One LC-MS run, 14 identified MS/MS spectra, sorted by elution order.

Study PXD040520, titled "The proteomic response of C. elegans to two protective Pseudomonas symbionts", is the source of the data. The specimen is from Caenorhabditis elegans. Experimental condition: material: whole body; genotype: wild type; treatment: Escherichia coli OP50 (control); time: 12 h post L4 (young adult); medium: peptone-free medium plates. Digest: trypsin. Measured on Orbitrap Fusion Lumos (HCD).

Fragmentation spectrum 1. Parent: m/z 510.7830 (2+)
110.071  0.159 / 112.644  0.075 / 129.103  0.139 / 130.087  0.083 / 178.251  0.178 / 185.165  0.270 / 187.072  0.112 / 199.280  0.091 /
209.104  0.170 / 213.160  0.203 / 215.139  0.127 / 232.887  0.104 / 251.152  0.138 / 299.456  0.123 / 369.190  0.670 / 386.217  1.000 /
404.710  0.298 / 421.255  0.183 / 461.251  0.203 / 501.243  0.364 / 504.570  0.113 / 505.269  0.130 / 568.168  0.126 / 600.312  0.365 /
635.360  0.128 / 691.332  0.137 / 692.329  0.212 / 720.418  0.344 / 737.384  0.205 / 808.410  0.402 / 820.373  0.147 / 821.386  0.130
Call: VLAHVDPNR (99%)
Elemental formula: C44H73N15O13
Precursor error: +0.2 ppm
Protein match: Alpha-actinin, sarcomeric (atn-1, Q23158)
Peak identities:
* 386.217 = y3
* 369.190 = y6^2
* 808.410 = y7
* 600.312 = y5
* 501.243 = y4
* 404.710 = y7^2
* 185.165 = a2
* 213.160 = b2
* 461.251 = y8^2
* 421.255 = b4
* 209.104 = AH internal
* 110.071 = imm. H
* 635.360 = b6

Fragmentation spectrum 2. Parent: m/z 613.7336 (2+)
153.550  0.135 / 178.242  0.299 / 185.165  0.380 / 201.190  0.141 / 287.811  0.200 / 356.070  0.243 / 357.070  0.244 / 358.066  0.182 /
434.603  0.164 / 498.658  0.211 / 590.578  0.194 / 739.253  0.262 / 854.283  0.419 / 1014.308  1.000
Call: VLC(cam)DC(cam)DC(cam)ER (90%)
Elemental formula: C45H75N15O19S3
Precursor error: +0.1 ppm
Protein match: Integrin beta pat-3 (pat-3, Q27874)
Peak identities:
* 1014.308 = y7
* 854.283 = y6
* 185.165 = a2
* 739.253 = y5
* 498.658 = y7-18^2

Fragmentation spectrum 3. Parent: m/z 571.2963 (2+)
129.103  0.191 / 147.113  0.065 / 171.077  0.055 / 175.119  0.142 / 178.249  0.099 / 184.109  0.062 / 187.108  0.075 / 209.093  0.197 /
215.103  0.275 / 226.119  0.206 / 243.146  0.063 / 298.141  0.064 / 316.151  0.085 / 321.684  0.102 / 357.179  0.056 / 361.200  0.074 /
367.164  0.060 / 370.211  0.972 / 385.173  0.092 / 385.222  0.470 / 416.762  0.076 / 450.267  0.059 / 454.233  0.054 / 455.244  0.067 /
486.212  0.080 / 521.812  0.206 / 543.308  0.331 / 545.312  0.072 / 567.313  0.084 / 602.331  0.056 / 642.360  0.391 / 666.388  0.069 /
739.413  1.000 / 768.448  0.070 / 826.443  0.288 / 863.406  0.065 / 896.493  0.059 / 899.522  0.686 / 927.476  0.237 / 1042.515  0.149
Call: VDTSPPAAVER (99%)
Elemental formula: C48H80N14O18
Precursor error: +0.5 ppm
Peak identities:
* 739.413 = y7
* 370.211 = y7^2
* 385.222 = y3-18
* 642.360 = y6
* 826.443 = y8
* 215.103 = b2
* 1042.515 = y10
* 175.119 = y1
* 321.684 = y6^2
* 385.173 = b4-18
* 316.151 = b3
* 187.108 = a2
* 361.200 = y7-18^2
* 545.312 = y5
* 455.244 = y9-18^2
* 298.141 = b3-18

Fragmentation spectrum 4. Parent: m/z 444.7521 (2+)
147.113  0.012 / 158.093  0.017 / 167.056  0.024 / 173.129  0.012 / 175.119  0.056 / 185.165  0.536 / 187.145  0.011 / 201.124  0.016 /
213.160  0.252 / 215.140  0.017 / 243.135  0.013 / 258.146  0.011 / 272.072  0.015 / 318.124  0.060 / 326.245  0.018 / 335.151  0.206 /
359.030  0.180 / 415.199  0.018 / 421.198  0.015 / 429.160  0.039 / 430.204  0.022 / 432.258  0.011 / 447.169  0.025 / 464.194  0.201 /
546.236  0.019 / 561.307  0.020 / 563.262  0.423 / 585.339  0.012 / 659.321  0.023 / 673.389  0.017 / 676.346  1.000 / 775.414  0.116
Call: LVIVEC(cam)R (99%)
Elemental formula: C38H69N11O11S
Precursor error: -0.3 ppm
Peak identities:
* 676.346 = y5
* 185.165 = a2
* 563.262 = y4
* 213.160 = b2
* 335.151 = y2
* 464.194 = y3
* 775.414 = y6
* 318.124 = y2-17
* 175.119 = y1
* 447.169 = y3-17
* 659.321 = y5-17
* 546.236 = y4-17
* 326.245 = b3
* 158.093 = y1-17

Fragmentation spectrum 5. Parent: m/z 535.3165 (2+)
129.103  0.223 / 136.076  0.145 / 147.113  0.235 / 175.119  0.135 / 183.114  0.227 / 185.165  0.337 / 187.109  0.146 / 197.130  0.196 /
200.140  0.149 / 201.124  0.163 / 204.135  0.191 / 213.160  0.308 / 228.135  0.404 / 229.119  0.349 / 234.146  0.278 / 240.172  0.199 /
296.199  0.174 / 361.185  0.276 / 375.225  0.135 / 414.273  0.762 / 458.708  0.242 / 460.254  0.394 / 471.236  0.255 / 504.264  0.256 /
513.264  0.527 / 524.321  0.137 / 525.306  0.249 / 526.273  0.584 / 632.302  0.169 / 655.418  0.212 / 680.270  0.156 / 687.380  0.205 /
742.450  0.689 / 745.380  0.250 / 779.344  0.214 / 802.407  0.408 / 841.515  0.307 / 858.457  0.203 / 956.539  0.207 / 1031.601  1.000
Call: LDVSIQPIGK (99%)
Elemental formula: C48H84N12O15
Precursor error: +0.5 ppm
Protein match: ShKT domain-containing protein (tag-297, G5EFR0)
Peak identities:
* 414.273 = y4
* 742.450 = y7
* 229.119 = b2
* 841.515 = y8
* 525.306 = y5-17
* 147.113 = y1
* 129.103 = y1-18
* 655.418 = y6
* 956.539 = y9
* 204.135 = y2
* 201.124 = a2
* 187.109 = y2-17

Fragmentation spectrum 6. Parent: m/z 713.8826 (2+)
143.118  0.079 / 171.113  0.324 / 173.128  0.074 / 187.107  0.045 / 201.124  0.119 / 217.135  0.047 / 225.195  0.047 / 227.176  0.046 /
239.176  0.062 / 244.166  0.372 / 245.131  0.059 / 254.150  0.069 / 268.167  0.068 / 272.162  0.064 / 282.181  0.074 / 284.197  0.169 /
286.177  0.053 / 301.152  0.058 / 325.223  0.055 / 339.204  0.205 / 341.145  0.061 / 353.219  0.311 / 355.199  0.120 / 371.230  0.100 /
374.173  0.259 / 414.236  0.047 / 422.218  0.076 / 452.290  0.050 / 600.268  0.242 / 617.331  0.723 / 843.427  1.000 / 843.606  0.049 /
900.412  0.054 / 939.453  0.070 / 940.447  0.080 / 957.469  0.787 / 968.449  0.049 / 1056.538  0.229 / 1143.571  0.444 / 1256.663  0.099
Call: VALSVNPEPFEPK (99%)
Elemental formula: C66H103N15O20
Precursor error: +0.2 ppm
Protein match: E1 ubiquitin-activating enzyme (uba-1, Q27481)
Peak identities:
* 843.427 = y7
* 957.469 = y8
* 617.331 = y5
* 1143.571 = y10
* 244.166 = y2
* 171.113 = b2
* 353.219 = b4-18
* 374.173 = EPF internal
* 600.268 = PEPFE internal
* 1056.538 = y9
* 284.197 = b3
* 355.199 = y3-18
* 201.124 = LS internal
* 371.230 = b4
* 1256.663 = y11
* 940.447 = y8-17
* 143.118 = a2
* 422.218 = y7^2
* 173.128 = LS-28 internal
* 939.453 = y8-18
* 254.150 = ALS-18 internal
* 272.162 = ALS internal
* 341.145 = NPE internal
* 245.131 = PF internal
* 301.152 = SVN internal
* 452.290 = b5-18
* 414.236 = LSVN internal
* 217.135 = PF-28 internal
* 187.107 = SV internal

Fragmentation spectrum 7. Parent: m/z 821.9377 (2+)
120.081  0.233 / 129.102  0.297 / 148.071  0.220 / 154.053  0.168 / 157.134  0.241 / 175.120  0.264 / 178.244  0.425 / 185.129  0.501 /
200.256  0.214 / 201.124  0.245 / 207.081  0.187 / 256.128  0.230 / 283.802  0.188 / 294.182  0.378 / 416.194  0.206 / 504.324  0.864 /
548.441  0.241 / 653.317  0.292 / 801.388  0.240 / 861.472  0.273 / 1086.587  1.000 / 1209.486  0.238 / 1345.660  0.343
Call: IALDGSPELQDPIFK (90%)
Elemental formula: C75H119N17O24
Precursor error: -0.3 ppm
Protein match: Low-density lipoprotein receptor-related protein (lrp-1, Q04833)
Peak identities:
* 1086.587 = y9
* 504.324 = y4
* 185.129 = b2
* 294.182 = y2
* 1345.660 = y12
* 129.102 = y1-18
* 157.134 = a2
* 120.081 = imm. F

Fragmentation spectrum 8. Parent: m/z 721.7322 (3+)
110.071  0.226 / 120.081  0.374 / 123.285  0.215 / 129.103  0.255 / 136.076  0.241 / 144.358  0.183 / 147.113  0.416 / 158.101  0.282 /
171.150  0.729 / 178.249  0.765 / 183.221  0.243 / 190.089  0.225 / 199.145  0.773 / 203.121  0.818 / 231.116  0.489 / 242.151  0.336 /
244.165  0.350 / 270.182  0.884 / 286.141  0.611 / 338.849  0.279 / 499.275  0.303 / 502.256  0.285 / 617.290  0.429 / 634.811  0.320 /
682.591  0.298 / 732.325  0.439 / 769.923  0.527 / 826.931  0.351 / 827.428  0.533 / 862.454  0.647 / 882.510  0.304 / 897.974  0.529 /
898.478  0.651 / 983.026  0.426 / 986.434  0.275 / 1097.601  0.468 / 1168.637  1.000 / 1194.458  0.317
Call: VVAVAAGGPSSVASQFAEIFKK (90%)
Elemental formula: C99H159N25O29
Precursor error: +0.6 ppm
Protein match: Rieske domain-containing protein (CELE_F20D6.11, Q19655)
Peak identities:
* 1168.637 = y10
* 270.182 = b3
* 199.145 = b2
* 171.150 = a2
* 898.478 = y18^2 13C
* 862.454 = y17^2
* 827.428 = y16^2 13C
* 897.974 = y18^2
* 769.923 = y14^2
* 1097.601 = y9
* 983.026 = y20^2
* 147.113 = y1
* 120.081 = imm. F
* 826.931 = y16^2
* 242.151 = AVA internal
* 882.510 = y7
* 129.103 = y1-18

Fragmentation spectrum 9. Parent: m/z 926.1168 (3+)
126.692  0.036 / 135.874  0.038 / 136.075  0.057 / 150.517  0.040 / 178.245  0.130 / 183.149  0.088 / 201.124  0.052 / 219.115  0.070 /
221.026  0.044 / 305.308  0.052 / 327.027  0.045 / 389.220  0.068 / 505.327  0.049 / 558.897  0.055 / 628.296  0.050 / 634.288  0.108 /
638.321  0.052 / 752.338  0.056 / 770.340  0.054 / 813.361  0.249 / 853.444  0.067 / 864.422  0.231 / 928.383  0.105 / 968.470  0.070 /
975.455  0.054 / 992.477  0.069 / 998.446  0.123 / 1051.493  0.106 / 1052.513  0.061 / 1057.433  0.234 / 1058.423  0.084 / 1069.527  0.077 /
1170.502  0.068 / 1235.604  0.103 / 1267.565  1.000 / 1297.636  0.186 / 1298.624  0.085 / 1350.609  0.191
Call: VVTPNNEVDTIDIVPIEDGESYAMR (90%)
Elemental formula: C119H190N30O44S
Precursor error: +0.5 ppm
Protein match: Calponin-homology (CH) domain-containing protein (fln-1, U4PBJ9)
Peak identities:
* 1267.565 = y11
* 813.361 = y7
* 1057.433 = y9
* 1297.636 = b12
* 634.288 = y11^2
* 1051.493 = b10-18
* 928.383 = y8
* 1069.527 = b10
* 968.470 = b9
* 1170.502 = y10
* 853.444 = b8
* 136.075 = imm. Y
* 201.124 = VT internal

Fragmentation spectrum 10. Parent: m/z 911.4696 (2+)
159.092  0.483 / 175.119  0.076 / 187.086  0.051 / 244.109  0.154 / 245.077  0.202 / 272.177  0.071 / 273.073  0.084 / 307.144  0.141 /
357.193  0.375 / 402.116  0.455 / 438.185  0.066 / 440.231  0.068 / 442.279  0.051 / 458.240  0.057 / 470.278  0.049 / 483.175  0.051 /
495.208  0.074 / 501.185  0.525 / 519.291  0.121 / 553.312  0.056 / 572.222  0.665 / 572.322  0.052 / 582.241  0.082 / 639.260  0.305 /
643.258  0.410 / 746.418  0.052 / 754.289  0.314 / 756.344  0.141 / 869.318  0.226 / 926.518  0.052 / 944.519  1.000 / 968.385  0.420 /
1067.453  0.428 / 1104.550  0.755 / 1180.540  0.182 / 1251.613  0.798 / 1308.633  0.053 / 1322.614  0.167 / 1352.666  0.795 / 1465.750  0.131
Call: LGWLTFC(cam)PTNLGSTVR (99%)
Elemental formula: C82H128N22O23S
Precursor error: +0.2 ppm
Peak identities:
* 944.519 = y9
* 1251.613 = y11
* 1352.666 = y12
* 1104.550 = y10
* 159.092 = imm. W
* 357.193 = b3
* 244.109 = GW internal
* 1465.750 = y13
* 519.291 = y5
* 175.119 = y1
* 458.240 = GWLT internal
* 553.312 = b5-18
* 746.418 = y7
* 442.279 = a4
* 470.278 = b4

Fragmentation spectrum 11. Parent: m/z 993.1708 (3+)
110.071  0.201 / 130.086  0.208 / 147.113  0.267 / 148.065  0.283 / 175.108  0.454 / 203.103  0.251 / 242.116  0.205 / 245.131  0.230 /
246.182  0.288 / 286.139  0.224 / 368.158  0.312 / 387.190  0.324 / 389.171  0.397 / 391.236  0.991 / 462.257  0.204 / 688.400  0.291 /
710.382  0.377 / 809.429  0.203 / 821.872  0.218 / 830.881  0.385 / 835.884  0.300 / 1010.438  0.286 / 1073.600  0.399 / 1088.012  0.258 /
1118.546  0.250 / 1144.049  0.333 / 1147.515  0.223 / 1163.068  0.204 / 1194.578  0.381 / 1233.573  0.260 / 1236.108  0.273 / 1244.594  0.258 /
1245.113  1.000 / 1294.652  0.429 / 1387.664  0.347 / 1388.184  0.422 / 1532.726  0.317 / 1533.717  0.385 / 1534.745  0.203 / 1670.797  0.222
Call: (ac)-TSHLDDEGLHPM(ox)VSTLLGGGTLPTVPFK (90%)
Elemental formula: C132H209N33O43S
Precursor error: +0.1 ppm
Protein match: Translational repressor ifet-1 (ifet-1, Q20898)
Peak identities:
* 391.236 = y3
* 1073.600 = y11
* 830.881 = b15-18^2
* 368.158 = b3
* 688.400 = y6
* 1010.438 = b9
* 147.113 = y1
* 1244.594 = b24^2
* 203.103 = a2
* 1147.515 = b10
* 130.086 = y1-17
* 110.071 = imm. H

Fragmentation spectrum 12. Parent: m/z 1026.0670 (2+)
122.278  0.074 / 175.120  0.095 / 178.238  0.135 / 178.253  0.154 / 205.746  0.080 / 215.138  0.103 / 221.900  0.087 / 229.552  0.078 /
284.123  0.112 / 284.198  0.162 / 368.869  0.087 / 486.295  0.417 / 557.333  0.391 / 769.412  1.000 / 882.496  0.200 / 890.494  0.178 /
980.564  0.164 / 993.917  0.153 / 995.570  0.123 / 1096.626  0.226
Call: LLGIDENTVTLLPDAPIEK (90%)
Elemental formula: C92H155N21O31
Precursor error: -0.2 ppm
Protein match: ATP-dependent RNA helicase glh-4 (glh-4, O76743)
Peak identities:
* 769.412 = y7
* 486.295 = y4
* 557.333 = y5
* 1096.626 = y10
* 882.496 = y8
* 284.198 = b3
* 995.570 = y9
* 284.123 = PDA internal
* 215.138 = TL internal

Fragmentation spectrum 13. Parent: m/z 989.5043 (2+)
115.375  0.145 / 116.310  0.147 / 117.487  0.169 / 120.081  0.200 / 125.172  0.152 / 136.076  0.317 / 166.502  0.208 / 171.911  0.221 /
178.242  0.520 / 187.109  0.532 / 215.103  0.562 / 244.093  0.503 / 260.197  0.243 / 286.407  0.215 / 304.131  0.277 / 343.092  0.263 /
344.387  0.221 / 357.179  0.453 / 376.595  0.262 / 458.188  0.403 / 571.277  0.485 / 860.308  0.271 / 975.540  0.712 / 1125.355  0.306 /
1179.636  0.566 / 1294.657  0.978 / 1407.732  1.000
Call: DVDQLIDGFSTEGDLLLK (90%)
Elemental formula: C87H140N20O32
Precursor error: -0.1 ppm
Protein match: Monoglyceride lipase faah-4 (faah-4, Q9U217)
Peak identities:
* 1407.732 = y13
* 1294.657 = y12
* 975.540 = y9
* 1179.636 = y11
* 215.103 = b2
* 187.109 = a2
* 244.093 = DQ internal
* 571.277 = b5
* 357.179 = DQL internal
* 458.188 = b4
* 260.197 = y2
* 120.081 = imm. F

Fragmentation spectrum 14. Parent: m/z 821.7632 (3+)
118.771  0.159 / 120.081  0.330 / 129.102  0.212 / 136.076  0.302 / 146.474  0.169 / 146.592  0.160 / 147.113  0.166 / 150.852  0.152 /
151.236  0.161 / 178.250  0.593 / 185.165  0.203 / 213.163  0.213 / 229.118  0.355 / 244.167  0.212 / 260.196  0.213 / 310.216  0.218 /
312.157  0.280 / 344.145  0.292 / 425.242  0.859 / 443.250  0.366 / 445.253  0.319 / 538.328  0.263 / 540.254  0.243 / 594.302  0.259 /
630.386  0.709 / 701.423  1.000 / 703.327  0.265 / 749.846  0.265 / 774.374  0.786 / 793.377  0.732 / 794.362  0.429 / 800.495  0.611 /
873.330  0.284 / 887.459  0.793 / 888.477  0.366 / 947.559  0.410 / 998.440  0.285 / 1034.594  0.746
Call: IAIM(ox)VDDIIDDAQSFVAAAEVLK (90%)
Elemental formula: C109H179N25O37S
Precursor error: +2.6 ppm
Protein match: Ribose-phosphate pyrophosphokinase N-terminal domain-containing protein (CELE_W04G3.5, Q23166)
Peak identities:
* 701.423 = y7
* 887.459 = b8
* 774.374 = b7
* 1034.594 = y10
* 630.386 = y6
* 800.495 = y8
* 947.559 = y9
* 229.118 = DI internal
* 120.081 = imm. F
* 445.253 = b4
* 344.145 = DDI internal
* 260.196 = y2
* 129.102 = y1-18
* 147.113 = y1